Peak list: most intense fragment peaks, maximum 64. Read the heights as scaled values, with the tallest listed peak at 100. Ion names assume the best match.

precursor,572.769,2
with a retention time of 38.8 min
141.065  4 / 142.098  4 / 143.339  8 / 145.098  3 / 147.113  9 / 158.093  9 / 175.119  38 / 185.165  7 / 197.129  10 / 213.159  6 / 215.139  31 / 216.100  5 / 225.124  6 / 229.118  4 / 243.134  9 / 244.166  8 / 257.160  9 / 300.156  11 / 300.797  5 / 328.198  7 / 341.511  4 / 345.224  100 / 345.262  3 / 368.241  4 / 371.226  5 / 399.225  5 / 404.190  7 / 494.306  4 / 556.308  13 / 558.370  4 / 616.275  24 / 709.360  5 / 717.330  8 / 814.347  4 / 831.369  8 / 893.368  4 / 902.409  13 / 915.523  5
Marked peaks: 147.113 y1, 244.166 y2, 404.190 y3, 616.275 y5, 717.330 y6, 831.369 y7, 902.409 y8, 243.134 b2, 814.347 y7-NH3, 225.124 b2-H2O, 215.139 a2
Best hit: ELANTPDC(cam)PK
ID confidence: 0.99
Modified residues: carbamidomethylation on C8
Elemental formula: C47H77N13O18S
Explained intensity: 30%
Bonds covered: 7 of 9
Protein: Phosphatidylinositol transfer protein beta isoform (Pitpnb, P53812)
Position in protein: 180-189
Organism: Rattus norvegicus
Observed mass: 1143.523 Da

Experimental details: The sample analysed here came from Rattus norvegicus. Sample details: strain: Sprague-Dawley; material: liver; treatment: disulfiram; dose: 100 mg/kg body weight; medium: standard diet; time: 12 weeks. Protease for the digest: trypsin. The measurements used Q Exactive as the mass spectrometer and HCD for fragmentation.